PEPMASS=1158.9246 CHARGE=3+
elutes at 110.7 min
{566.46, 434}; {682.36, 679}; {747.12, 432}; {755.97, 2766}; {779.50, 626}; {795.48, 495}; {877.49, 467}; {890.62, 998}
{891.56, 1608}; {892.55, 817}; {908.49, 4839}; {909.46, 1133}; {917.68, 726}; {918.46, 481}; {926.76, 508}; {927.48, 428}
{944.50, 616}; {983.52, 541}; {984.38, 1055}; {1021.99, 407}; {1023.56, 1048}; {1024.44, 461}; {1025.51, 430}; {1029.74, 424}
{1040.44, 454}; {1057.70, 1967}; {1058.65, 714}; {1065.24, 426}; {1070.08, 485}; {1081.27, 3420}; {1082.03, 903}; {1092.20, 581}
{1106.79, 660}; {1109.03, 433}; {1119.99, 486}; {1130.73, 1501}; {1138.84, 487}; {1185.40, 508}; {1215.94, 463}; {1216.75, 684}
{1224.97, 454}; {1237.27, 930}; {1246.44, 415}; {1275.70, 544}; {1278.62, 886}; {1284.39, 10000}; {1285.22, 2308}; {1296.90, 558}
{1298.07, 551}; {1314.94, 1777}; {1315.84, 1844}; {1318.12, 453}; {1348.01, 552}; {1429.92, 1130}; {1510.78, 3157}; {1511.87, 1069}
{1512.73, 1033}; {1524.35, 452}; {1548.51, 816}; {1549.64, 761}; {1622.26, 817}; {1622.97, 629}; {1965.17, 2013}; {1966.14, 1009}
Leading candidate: LIAGPAANSLPPIVDPDPLIPC(cam)DLMDGRDAFLT, 0.90
Modified residues: carbamidomethylation on C22
Chemical formula: C155H248N38O48S2
Calculated mass: 3473.7575 Da
Precursor mass error: -1.6 ppm
Share of listed intensity explained: 64%
Bonds covered: 10 of 32
Protein's organism: Homo sapiens
Observed mass: 3473.752 Da
Order not shown by the fragments: L1-S9, P11-I13, P16-L19, P21-D26, G27-A30, L32-T33
What each peak is:
755.97 → y13(2+)
779.50 → y7
795.48 → b9
877.49 → y8-17
890.62 → b10-18
891.56 → b10-17
892.55 → b10-17 isotope
908.49 → b10 or y16-18(2+)
926.76 → b19(2+)
1023.56 → y18(2+)
1081.27 → y19(2+)
1130.73 → y20(2+)
1215.94 → b13
1216.75 → b24-18(2+)
1284.39 → y23(2+)
1296.90 → b14-18
1298.07 → b14-18 isotope
1314.94 → b14
1315.84 → b14 isotope
1429.92 → b15
1510.78 → y13
1511.87 → y13 isotope
1548.51 → b30(2+)
1622.26 → b31(2+)
1965.17 → b20
1966.14 → b20 isotope

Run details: Organism(s): Homo sapiens. The protease used was trypsin. MS/MS on LTQ Orbitrap Elite, fragmentation by CID. Fragments were measured at unit resolution, so match them within 0.5 m/z.